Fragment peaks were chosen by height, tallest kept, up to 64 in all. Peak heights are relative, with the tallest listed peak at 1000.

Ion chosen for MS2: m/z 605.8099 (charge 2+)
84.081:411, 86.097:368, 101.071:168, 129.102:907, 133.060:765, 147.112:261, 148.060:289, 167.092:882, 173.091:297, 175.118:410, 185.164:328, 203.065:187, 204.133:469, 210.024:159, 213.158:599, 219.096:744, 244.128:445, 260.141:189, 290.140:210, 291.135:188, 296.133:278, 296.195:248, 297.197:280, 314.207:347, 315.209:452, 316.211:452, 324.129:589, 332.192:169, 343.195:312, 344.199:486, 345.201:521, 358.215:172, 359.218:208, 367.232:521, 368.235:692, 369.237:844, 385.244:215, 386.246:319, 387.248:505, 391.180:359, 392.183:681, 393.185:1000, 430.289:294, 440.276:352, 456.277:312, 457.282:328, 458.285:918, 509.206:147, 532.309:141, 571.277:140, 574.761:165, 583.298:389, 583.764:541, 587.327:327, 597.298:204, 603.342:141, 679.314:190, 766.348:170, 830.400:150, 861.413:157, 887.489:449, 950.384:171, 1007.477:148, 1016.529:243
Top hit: H[Carbamidomethyl]EGQVASLQGK, moderate, 80%; else [Carbamidomethyl]-HEGQVASLQGK, very low, 5%
Too few site-determining ions to place the modification firmly.
Peak assignments, assuming the first:
* 84.081 = K-NH3 immonium
* 86.097 = L/I immonium
* 101.071 = Q immonium
* 129.102 = y1-H2O
* 147.112 = y1
* 167.092 = a1
* 204.133 = y2
* 296.133 = a2
* 324.129 = b2
* 332.192 = y3
* 343.195 = y7-NH3²⁺
* 509.206 = b4
* 532.309 = y5
* 597.298 = parent-NH3²⁺
* 603.342 = y6
* 679.314 = b6
* 766.348 = b7
* 861.413 = b8-H2O
* 887.489 = y9
* 1007.477 = b9
* 1016.529 = y10

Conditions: Digestion was done with trypsin. Spectra were acquired by HCD fragmentation; the instrument was Q Exactive.